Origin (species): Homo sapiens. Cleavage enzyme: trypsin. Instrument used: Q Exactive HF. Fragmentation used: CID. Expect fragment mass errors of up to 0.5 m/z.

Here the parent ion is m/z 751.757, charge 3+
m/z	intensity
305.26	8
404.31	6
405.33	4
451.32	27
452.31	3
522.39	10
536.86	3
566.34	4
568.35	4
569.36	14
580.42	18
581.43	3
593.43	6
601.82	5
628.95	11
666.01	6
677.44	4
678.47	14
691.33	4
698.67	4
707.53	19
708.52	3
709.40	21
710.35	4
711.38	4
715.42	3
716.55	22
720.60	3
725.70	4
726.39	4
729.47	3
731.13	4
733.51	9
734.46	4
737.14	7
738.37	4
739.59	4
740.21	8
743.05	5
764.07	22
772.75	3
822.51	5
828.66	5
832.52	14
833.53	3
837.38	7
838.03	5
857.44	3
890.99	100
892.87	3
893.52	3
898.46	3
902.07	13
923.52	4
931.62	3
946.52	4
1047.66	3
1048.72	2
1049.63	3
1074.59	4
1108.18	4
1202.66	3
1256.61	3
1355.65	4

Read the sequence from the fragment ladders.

The precursor ion at m/z 751.757 carries charge 3+, so its neutral mass is 2252.249 Da.

y series (read from the C-terminus; start 19.018, water plus a proton):
y1 451.32: +432.30 = K(+304.21)
y2 580.42: +129.10 = E
y3 709.40: +128.98 = E
y4 822.51: +113.11 = L/I
y5 923.52: +101.01 = T
Spacing between the final y ion and MH+: 1329.74 = a gap, left open

From the N-terminus, the b series, with one proton (1.007) as its origin:
b1 404.31: +403.30 = V with the terminal +304.21
b? 733.51: +329.20 = a gap, left open
b? 832.52: +99.01 = V
b? 946.52: +114.00 = N
b? 1074.59: +128.07 = Q
b? 1202.66: +128.07 = Q

From b 1202.66, y 923.52 and the neutral mass: 128.08 = Q

Reading, N- to C-terminus: [TMTpro]-V<gap 329.20>VNQQQTLEEK[TMTpro] (unresolved stretches are given as masses). Mass does not tell L from I, so L stands for either.

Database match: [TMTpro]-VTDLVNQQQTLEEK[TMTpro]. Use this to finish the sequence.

The gap of 329.20 is TDL, calculated 329.159.
Whole peptide: calculated 2252.251 Da, measured 2252.249.

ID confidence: 99%
Labelled peaks: b1 at 404.31, y1 at 451.32, y1 isotope at 452.31, y2 at 580.42, b8++ at 601.82, b9++ at 666.01, b10-H2O++ at 707.53, y3 at 709.40, y3 isotope at 710.35, b4-H2O at 715.42, b10++ at 716.55, b4 at 733.51, b4 isotope at 734.46, b11-H2O++ at 764.07, y4 at 822.51, b5 at 832.52, b5 isotope at 833.53, b13++ at 902.07, y5 at 923.52, b6 at 946.52, b7 at 1074.59, b8 at 1202.66